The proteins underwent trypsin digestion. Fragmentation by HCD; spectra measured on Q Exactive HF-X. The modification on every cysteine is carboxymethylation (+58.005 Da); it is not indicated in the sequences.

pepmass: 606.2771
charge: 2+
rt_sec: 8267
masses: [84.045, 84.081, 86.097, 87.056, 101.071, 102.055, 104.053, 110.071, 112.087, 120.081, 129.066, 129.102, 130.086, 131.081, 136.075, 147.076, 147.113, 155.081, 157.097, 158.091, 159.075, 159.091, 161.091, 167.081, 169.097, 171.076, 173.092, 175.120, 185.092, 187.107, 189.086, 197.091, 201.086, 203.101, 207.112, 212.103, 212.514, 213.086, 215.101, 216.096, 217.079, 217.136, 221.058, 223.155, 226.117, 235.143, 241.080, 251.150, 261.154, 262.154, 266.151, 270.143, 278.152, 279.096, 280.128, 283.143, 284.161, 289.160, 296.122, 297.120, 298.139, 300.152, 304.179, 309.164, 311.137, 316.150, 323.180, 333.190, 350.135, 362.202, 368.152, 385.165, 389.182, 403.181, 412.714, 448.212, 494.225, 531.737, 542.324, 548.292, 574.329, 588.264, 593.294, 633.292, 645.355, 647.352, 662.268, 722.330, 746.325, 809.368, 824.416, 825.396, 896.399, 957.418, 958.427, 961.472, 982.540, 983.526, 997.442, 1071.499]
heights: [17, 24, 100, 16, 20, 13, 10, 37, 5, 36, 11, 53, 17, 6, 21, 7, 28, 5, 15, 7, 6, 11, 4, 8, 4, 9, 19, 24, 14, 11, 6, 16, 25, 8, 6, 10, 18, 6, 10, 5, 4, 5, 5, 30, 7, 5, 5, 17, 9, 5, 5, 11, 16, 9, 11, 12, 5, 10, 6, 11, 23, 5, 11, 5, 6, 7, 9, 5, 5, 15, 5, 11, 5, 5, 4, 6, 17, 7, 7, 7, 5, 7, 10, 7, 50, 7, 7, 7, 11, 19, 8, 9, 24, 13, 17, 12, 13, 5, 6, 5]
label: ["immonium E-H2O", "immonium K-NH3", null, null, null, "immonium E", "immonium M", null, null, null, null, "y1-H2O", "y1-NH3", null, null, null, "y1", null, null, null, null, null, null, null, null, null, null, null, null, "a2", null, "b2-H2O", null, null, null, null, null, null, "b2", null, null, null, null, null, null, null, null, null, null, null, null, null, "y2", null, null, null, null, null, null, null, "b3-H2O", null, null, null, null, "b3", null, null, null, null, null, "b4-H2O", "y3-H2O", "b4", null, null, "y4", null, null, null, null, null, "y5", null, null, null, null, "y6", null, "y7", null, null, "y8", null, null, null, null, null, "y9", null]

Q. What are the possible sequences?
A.
1) [Acetyl]-ATTSSEVSEMK - very high

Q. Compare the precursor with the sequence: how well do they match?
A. Calculated m/z 606.2766 implies an error of +0.8 ppm.

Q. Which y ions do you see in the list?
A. y1, y2, y4, y5, y6, y7, y8 and y9.

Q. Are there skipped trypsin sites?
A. No missed sites.

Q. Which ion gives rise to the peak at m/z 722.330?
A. The signal at m/z 722.330 corresponds to y6, namely the last 6 residues (EVSEMK), charge 1+.